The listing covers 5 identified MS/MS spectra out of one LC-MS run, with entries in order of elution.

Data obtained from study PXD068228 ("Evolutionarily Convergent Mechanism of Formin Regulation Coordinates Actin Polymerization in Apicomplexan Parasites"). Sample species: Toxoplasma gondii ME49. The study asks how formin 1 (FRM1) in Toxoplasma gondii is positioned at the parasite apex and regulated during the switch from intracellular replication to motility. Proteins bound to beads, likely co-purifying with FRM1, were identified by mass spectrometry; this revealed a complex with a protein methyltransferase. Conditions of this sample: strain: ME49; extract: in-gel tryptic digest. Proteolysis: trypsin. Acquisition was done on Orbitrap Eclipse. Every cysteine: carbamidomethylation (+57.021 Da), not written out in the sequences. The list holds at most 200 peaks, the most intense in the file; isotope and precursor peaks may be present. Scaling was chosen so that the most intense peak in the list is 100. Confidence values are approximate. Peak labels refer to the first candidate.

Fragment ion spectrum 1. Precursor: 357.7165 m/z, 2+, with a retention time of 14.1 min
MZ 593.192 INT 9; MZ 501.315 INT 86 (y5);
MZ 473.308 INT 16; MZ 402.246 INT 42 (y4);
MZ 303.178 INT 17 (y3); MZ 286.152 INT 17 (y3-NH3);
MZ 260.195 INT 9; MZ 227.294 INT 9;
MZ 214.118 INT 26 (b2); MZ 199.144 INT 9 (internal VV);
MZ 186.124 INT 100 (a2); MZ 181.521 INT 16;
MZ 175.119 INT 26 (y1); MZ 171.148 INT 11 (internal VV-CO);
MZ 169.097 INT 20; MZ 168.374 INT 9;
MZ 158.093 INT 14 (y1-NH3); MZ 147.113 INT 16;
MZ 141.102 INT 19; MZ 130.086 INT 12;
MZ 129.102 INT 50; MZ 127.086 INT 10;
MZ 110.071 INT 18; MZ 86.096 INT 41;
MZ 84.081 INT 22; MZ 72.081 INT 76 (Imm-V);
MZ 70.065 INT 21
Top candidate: VNVVGAR
Confidence in the match: 98%
Chemical formula: C30H55N11O9
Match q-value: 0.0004
Species: Toxoplasma gondii

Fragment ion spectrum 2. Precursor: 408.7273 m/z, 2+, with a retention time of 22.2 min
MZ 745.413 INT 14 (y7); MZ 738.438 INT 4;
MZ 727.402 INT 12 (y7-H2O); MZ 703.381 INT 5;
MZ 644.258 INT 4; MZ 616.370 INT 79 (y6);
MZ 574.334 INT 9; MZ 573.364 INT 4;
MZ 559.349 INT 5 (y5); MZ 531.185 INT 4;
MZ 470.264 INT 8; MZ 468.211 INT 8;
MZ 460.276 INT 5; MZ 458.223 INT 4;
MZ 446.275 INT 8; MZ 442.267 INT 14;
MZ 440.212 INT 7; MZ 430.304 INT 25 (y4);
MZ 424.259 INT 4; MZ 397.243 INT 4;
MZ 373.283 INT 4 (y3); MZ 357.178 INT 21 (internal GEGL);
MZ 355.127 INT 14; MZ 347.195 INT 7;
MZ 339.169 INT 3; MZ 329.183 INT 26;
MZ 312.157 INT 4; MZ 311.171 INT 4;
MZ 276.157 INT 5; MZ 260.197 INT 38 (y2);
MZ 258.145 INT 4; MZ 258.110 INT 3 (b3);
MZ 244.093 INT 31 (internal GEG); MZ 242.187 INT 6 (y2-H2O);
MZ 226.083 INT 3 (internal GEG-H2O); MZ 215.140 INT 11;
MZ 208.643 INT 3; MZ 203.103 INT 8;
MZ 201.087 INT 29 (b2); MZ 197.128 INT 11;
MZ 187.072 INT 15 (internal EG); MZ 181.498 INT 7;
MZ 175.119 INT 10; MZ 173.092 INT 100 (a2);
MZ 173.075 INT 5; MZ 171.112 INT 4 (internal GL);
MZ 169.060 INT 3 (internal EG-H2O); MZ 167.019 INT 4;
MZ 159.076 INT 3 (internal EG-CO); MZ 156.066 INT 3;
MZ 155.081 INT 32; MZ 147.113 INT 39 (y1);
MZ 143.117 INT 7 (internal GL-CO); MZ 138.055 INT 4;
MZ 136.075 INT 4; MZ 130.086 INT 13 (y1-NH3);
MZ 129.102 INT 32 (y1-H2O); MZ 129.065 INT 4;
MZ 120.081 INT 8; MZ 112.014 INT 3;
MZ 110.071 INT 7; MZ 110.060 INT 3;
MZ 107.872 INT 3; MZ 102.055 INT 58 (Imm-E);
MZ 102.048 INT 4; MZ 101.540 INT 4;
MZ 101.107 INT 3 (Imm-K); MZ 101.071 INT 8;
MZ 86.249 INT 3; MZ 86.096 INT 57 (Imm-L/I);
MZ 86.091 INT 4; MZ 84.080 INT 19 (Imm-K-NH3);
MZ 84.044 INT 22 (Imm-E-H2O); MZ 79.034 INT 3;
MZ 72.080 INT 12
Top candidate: AEGEGLLK
Confidence in the match: 99%
Chemical formula: C35H61N9O13
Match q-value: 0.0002
Species: Toxoplasma gondii

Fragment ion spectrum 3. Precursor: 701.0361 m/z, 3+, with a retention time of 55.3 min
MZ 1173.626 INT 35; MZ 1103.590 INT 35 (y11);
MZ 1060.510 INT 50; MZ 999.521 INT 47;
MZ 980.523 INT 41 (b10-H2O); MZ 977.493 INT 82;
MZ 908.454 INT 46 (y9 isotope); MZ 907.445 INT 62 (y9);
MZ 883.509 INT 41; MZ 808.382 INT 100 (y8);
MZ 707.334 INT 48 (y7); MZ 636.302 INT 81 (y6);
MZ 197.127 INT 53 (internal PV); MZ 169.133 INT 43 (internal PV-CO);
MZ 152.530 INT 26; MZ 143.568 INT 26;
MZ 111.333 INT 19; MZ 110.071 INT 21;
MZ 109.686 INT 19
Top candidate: GRLPLSASESPVVTAASSSER
Confidence in the match: 90%
Chemical formula: C87H149N27O33
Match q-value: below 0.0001
Species: Toxoplasma gondii

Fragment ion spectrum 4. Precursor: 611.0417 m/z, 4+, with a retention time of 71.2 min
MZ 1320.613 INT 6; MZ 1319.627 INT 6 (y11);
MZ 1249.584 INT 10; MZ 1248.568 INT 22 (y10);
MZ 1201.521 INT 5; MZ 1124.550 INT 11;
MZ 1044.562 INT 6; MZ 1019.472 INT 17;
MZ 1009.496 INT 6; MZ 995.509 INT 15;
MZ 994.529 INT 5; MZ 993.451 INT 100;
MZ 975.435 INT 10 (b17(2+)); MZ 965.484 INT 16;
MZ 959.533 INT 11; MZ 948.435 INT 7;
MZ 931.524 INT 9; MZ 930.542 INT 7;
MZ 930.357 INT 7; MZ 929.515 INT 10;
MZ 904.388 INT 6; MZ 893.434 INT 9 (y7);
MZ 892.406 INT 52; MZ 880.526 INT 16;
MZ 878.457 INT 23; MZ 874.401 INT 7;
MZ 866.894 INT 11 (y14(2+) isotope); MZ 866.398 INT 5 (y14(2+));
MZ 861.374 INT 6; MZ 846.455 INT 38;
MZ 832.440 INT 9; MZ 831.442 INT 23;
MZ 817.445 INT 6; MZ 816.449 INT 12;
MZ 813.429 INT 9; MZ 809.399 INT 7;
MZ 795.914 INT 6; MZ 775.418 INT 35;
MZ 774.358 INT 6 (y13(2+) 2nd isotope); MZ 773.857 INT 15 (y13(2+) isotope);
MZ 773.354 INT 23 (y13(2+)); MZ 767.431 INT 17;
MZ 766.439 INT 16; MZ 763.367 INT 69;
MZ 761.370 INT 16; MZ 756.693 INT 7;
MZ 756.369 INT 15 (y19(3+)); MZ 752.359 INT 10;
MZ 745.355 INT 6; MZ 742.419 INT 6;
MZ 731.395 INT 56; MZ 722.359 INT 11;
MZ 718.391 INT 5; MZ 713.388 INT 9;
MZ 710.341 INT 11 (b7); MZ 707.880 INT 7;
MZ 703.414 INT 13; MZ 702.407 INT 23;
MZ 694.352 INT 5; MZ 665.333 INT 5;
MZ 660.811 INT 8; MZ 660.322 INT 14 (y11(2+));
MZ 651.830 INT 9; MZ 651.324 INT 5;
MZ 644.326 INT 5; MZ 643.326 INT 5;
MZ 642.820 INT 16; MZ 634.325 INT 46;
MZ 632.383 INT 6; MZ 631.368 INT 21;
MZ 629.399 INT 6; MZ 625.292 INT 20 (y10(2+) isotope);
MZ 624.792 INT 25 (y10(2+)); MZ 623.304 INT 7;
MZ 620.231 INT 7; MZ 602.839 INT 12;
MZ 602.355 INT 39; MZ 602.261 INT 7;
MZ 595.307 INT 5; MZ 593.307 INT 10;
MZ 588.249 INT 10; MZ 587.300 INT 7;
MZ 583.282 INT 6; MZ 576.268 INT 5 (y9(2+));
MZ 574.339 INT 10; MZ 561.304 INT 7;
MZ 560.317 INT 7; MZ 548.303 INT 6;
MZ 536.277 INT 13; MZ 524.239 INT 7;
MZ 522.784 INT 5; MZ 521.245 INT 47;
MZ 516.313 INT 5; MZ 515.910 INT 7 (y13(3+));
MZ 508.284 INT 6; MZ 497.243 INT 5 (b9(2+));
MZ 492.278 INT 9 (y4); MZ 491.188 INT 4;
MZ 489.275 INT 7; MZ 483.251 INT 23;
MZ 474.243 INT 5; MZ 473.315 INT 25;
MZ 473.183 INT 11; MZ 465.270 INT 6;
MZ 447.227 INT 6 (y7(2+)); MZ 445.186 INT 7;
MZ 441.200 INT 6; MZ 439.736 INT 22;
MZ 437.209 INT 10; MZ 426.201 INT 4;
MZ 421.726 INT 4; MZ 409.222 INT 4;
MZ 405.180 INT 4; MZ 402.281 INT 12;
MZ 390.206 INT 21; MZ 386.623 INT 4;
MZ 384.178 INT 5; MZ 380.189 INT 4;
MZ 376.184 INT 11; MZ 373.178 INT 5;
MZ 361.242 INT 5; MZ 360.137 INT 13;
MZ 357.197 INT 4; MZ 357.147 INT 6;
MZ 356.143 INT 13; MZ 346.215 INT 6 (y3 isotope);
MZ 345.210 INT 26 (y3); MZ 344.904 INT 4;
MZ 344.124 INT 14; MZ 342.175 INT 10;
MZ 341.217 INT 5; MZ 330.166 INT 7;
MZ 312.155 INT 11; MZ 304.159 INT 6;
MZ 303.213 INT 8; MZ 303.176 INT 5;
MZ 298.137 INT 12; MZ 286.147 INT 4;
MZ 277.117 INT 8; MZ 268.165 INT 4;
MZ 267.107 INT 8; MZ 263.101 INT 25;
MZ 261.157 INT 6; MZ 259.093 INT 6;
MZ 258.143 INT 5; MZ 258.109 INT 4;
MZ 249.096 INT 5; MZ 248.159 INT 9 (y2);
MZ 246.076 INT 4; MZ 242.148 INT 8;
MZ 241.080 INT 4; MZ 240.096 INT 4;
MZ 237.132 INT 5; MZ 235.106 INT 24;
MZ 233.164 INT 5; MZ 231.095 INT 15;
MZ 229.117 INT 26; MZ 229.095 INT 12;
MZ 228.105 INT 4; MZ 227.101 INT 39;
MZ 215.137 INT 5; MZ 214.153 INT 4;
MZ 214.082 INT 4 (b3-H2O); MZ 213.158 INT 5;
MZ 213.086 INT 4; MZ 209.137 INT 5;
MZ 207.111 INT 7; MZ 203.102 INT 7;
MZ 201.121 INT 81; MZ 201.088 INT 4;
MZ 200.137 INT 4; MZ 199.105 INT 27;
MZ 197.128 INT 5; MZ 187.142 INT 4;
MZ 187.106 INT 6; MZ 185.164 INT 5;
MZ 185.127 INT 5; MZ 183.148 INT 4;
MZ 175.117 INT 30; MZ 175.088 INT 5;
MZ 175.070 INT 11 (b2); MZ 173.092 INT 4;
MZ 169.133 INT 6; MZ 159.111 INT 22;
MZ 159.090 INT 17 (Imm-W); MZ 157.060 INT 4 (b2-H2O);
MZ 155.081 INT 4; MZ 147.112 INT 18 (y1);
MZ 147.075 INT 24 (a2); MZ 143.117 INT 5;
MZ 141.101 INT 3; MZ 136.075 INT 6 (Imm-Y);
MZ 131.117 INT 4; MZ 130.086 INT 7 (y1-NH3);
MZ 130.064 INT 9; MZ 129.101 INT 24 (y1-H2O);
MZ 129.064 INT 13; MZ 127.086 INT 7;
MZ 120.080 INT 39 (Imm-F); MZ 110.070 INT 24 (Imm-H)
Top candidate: SSGLEHVWPEAPEEHYTFPTK
Confidence in the match: 99%
Chemical formula: C112H157N27O35
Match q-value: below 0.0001
Species: Toxoplasma gondii

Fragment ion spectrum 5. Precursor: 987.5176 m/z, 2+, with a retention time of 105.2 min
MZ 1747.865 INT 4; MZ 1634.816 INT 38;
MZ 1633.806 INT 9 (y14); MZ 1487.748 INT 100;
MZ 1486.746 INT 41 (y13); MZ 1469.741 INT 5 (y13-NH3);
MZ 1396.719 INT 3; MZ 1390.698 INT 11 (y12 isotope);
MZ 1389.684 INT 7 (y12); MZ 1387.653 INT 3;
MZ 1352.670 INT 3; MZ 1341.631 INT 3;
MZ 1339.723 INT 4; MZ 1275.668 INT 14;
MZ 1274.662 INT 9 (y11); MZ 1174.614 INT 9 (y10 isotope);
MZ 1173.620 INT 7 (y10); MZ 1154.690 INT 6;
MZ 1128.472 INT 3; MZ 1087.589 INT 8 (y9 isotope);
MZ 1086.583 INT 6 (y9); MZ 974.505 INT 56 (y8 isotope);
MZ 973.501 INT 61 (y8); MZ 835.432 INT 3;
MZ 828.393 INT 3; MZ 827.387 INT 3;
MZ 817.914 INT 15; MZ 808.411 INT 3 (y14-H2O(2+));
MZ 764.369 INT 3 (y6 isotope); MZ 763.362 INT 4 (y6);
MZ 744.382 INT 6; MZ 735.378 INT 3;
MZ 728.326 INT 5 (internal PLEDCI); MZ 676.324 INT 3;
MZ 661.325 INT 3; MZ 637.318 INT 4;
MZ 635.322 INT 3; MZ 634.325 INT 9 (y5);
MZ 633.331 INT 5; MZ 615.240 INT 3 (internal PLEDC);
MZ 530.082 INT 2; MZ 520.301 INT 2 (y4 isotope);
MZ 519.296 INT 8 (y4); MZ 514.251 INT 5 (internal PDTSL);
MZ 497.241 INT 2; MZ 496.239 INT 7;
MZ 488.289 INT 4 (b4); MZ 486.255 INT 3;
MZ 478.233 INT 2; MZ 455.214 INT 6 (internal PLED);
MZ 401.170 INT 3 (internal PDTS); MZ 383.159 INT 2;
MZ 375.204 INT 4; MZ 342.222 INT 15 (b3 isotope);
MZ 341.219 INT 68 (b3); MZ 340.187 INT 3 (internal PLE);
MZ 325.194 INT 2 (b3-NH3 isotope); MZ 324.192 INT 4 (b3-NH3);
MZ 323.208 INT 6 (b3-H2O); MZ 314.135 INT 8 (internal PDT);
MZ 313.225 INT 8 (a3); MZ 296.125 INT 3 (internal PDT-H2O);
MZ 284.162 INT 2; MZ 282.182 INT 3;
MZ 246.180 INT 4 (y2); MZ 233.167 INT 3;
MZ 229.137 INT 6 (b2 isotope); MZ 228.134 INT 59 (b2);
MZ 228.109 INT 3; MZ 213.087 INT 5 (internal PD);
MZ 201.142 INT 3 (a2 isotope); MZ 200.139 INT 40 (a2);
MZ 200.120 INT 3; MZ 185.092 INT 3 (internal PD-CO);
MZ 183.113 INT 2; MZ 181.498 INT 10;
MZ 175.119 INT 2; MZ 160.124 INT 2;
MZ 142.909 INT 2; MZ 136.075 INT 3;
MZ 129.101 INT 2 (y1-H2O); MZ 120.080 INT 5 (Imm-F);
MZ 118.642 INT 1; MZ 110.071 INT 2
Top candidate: NLIFPDTSLPLEDCIVK
Confidence in the match: 99%
Chemical formula: C89H144N20O28S
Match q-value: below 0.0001
Species: Toxoplasma gondii